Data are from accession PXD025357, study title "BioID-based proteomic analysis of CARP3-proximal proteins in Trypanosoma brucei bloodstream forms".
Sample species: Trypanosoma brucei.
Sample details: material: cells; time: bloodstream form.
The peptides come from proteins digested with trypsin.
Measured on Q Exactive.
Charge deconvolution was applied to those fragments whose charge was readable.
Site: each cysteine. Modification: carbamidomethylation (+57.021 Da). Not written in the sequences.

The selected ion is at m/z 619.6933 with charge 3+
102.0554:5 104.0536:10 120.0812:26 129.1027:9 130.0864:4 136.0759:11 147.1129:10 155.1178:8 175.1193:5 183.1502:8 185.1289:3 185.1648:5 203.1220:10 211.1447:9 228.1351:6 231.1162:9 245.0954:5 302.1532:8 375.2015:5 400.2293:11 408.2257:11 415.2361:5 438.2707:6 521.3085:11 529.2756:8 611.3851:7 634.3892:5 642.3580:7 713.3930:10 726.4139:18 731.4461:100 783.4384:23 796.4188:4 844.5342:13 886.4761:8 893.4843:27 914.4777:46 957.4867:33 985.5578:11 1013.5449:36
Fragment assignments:
ion	m/z
imm M	104.05
imm F	120.08
y1-H2O	129.10
y1-NH3	130.09
y1	147.11
LP-CO internal	183.15
MV-CO internal	203.12
LP internal	211.14
LN internal	228.14
MV internal	231.12
LNF internal	375.20
y3	408.23
PLLN internal	438.27
y4	521.31
b5	611.39
y5	634.39
b6	726.41
y6	731.45
b7	783.44
y7	844.53
a8	886.48
b8	914.48
b9	1013.54
Possible sequences:
* IRDLIN[+0.9840]GMVLPLLNFK: firm
Modifications: deamidation on N6; Chemical formula: C86H145N21O22S; Explained intensity: 70%